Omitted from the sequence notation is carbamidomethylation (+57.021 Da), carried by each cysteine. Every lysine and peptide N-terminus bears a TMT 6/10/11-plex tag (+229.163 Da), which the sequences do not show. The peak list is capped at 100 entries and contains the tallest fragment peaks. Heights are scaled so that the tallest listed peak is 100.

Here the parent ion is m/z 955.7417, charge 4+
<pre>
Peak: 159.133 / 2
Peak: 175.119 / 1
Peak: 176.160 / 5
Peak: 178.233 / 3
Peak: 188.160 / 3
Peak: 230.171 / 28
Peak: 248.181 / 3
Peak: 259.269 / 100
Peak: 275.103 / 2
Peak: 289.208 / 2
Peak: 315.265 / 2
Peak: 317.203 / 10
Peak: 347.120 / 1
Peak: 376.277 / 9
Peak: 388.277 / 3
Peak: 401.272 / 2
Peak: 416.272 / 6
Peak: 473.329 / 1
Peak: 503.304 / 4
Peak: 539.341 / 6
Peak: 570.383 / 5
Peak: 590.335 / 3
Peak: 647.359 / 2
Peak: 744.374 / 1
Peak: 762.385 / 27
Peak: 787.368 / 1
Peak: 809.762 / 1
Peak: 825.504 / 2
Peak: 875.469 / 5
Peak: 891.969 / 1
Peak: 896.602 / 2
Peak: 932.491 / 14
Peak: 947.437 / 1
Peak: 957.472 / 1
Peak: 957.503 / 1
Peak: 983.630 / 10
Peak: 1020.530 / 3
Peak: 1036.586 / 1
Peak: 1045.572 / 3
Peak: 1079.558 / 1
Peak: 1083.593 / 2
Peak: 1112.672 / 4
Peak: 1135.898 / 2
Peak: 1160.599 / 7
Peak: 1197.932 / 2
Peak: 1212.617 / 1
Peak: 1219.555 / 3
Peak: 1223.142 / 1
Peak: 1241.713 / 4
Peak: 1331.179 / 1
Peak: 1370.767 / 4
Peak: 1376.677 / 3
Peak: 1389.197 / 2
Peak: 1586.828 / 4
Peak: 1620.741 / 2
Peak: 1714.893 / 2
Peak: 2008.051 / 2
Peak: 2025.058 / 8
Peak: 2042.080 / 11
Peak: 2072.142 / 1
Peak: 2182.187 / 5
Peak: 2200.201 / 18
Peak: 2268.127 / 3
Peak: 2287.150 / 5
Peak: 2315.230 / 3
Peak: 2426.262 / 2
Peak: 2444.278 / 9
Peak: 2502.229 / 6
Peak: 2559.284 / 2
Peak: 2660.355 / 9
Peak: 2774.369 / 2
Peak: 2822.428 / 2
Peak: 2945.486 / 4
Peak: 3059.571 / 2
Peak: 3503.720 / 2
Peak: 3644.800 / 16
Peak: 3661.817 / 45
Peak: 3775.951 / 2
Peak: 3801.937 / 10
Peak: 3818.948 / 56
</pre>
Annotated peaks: y1 376.277, y2 539.341, y3 896.602, y4 983.630, y5 1112.672, y6 1241.713, y7 1370.767, y9 1586.828, y10 1714.893, y11 2072.142, y11²⁺ 1036.586, y12 2200.201, y13 2315.230, y14 2444.278, y15 2559.284, y16 2660.355, y19 2945.486, y25 3503.720, b1 317.203, b2 416.272, b3 503.304, b4 590.335, b5 647.359, b6 762.385, b7 875.469, b8 932.491, b9 1045.572, b10 1160.599, b12 1376.677, b14 1620.741, y12-H2O 2182.187, y14-H2O 2426.262, b6-H2O 744.374, a1 289.208, a2 388.277, internal SSGD 347.120, whole tag 230.171
Possible sequences:
#1 SVSSGDLGIDTDEDQKQSEEEESKYK	99%
Monoisotopic mass: 3818.9357 Da; Error: +0.5 ppm; Share of listed intensity explained: 41%; Cleavages seen: 24 of 25; From protein: Chaperone protein HtpG (htpG, P46208); Location: 485-510; Observed mass: 3818.938 Da; Stretches of unproven order: S18-E19

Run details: This one is from Bacillus subtilis PY79. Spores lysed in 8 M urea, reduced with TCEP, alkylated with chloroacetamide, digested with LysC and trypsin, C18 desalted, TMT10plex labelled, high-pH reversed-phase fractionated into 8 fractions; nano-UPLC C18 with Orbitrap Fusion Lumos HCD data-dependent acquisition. Conditions of this sample: strain: PY79; material: mature spores; extract: high pH reversed-phase peptide fraction; fraction: 2. Enzyme: trypsin.